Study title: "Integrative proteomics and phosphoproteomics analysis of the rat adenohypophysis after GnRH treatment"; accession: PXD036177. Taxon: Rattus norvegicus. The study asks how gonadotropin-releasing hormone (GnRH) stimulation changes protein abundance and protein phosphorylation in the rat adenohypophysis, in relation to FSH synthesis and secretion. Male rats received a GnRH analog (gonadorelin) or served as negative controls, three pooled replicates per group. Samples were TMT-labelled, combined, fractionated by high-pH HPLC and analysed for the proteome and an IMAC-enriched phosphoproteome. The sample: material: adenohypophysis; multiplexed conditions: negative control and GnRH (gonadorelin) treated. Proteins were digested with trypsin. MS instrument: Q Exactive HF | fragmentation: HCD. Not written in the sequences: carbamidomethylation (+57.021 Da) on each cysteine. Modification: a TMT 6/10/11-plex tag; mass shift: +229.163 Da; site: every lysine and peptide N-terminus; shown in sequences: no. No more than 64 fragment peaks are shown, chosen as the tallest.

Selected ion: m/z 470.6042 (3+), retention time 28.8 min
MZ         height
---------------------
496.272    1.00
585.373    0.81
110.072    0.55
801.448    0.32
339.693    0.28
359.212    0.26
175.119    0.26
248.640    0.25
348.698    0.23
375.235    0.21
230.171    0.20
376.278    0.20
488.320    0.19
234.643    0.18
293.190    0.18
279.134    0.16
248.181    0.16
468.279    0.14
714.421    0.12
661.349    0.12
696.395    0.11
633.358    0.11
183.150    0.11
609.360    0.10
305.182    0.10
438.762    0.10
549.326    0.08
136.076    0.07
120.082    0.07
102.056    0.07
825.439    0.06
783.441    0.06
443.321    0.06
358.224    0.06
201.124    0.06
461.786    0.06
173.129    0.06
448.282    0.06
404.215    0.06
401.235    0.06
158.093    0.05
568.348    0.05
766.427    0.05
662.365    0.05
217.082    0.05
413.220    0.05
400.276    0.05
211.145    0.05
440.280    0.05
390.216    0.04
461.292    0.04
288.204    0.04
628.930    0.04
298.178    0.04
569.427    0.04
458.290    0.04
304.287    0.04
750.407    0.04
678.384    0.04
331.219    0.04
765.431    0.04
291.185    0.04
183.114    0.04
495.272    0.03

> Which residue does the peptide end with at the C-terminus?
R (arginine).

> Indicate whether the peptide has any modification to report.
No, nothing to report.

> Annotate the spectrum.
496.27 b2; 585.37 y5; 110.07 immonium H; 801.45 y7; 339.69 b4-H2O++; 359.21 b1; 175.12 y1; 248.64 b2++; 348.70 b4++; 375.24 y3; 230.17 intact tag; 488.32 y4; 293.19 y5++; 468.28 a2; 714.42 y6; 696.40 b4; 183.15 internal PL-CO; 609.36 b3; 305.18 b3++; 102.06 immonium E; 825.44 b5; 783.44 y7-H2O; 201.12 internal LS; 173.13 internal LS-CO; 404.22 b5-H2O++; 158.09 y1-NH3; 568.35 y5-NH3; 217.08 internal SE; 413.22 b5++; 211.15 internal PL; 288.20 y2; 298.18 internal PLS; 678.38 b4-H2O; 331.22 a1; 183.11 internal LS-H2O

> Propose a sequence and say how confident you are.
EHLSEPLSLR
Match confidence: 99%
Other possibilities: none

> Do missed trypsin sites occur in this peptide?
Zero.

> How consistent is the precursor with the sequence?
The error is +2.2 ppm relative to the theoretical m/z of 470.6032.